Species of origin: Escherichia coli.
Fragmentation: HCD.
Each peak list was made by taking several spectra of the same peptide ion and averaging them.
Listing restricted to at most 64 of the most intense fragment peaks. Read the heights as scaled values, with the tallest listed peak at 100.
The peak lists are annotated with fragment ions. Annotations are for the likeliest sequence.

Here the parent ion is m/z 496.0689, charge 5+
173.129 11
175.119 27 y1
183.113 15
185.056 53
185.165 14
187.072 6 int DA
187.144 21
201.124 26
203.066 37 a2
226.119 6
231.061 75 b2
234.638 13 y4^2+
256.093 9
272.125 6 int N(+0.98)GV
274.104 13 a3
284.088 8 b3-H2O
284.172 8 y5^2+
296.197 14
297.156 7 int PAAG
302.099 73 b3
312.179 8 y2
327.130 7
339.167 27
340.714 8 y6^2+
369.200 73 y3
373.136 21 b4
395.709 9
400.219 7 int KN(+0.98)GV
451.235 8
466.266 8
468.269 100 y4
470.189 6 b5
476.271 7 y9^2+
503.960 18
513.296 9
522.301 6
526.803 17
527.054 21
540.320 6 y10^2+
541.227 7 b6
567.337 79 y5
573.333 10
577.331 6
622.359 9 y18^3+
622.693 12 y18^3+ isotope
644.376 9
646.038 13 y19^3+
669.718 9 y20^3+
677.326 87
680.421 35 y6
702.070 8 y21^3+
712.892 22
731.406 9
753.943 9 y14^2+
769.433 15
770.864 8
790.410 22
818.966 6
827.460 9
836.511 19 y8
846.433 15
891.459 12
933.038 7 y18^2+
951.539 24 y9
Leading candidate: DDAAPAAGSTLDKIAKN(+0.98)GVIVVGHR
Estimated probability: 0.99
Chemical formula: C106H178N32O36
Share of listed intensity explained: 58%
Organism: Escherichia coli
Residues whose order the peaks leave open: G8-L11, D12-A15, G18-V19